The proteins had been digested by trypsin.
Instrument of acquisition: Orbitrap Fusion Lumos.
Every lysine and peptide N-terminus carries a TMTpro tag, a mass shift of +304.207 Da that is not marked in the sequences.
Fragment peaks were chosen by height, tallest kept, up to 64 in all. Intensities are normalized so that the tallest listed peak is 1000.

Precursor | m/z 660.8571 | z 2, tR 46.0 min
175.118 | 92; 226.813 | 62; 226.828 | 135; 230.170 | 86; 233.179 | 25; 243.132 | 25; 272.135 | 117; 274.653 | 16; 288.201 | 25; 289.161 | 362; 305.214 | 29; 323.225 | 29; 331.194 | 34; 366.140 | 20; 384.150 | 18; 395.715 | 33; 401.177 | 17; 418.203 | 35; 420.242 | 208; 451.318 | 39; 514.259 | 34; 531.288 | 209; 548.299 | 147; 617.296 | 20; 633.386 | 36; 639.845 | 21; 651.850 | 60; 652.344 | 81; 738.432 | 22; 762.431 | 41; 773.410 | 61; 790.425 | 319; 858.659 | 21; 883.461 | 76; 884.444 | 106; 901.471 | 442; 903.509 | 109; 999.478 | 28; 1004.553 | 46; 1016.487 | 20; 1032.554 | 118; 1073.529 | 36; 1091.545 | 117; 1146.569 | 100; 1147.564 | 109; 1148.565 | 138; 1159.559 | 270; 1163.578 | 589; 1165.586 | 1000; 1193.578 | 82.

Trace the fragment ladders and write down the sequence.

Precursor record: m/z 660.8571 | charge 2+ | neutral mass 1319.700 Da.

In the y series, reading runs from the C-terminus and begins at water plus a proton (19.018):
y1 175.118: +156.100 = R
y2 289.161: +114.043 = N
y3 418.203: +129.042 = E
y4 531.288: +113.085 = L/I
y6 773.410: +242.122 = a gap, perhaps E + L/I
y7 901.471: +128.061 = Q
The gap from the last y ion to the whole peptide (MH+) is 419.24, which corresponds to D with the terminal +304.21

The b-ion series, read from the N-terminus, with a start of 1.007 (one proton):
b1 420.242: +419.235 = D with the terminal +304.21
b2 548.299: +128.057 = Q
b4 790.425: +242.126 = a gap, perhaps E + L/I
b5 903.509: +113.084 = L/I
b6 1032.554: +129.045 = E
From the last b ion to the whole peptide (MH+ - H2O): 270.14 = a gap, perhaps N + R

The steps fix DQ[gap 242.126]LENR, where a mass stands for residues that they leave open. L is written for L/I.

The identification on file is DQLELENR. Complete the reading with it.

242.126 = LE (calculated 242.127)
Peptide mass: 1319.701 Da (calculated).

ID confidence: 0.99
Ion assignments: 175.118 y1 +R, 289.161 y2 +N, 418.203 y3 +E, 531.288 y4 +L, 773.410 y6 +LE, 901.471 y7 +Q, 420.242 b1 +D, 548.299 b2 +Q, 790.425 b4 +LE, 903.509 b5 +L, 1032.554 b6 +E, 272.135 y2-17, 401.177 y3-17, 514.259 y4-17, 883.461 y7-18, 884.444 y7-17, 633.386 a3, 762.431 a4, 1004.553 a6, 651.850 precursor-18(2+), 652.344 precursor-17(2+), 243.132 internal-LE, 305.214 intact tag